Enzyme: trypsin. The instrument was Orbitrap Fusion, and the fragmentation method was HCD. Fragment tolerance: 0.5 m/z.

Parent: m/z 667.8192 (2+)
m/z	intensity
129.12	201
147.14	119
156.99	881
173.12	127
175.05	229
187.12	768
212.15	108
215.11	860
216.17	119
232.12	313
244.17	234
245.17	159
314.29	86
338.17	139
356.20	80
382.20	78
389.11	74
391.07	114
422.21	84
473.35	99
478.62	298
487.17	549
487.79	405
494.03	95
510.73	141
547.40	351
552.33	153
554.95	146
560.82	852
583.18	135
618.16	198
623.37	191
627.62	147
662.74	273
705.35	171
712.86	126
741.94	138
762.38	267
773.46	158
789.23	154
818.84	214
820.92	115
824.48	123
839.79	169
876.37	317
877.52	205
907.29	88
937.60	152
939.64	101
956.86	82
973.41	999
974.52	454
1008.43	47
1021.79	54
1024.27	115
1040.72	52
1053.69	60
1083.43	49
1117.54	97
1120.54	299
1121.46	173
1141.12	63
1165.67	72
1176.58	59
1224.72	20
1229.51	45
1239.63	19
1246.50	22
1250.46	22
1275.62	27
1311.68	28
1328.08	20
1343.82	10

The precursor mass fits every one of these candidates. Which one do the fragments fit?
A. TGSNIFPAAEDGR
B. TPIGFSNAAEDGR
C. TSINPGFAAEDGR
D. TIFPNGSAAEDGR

Answer: D, TIFPNGSAAEDGR. The counts of b and y ions that match are 7 for A, 4 for B, 4 for C and 12 for D.

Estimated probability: 0.99
Peak assignments:
973.41	y10
156.99	y1-H2O
215.11	b2
560.82	y11^2
187.12	a2
487.17	y10^2
974.52	y10 M+1
547.40	y5
876.37	y9
232.12	y2
1120.54	y11
762.38	y8
175.05	y1
877.52	y9 M+1
618.16	y6
1121.46	y11 M+1
705.35	y7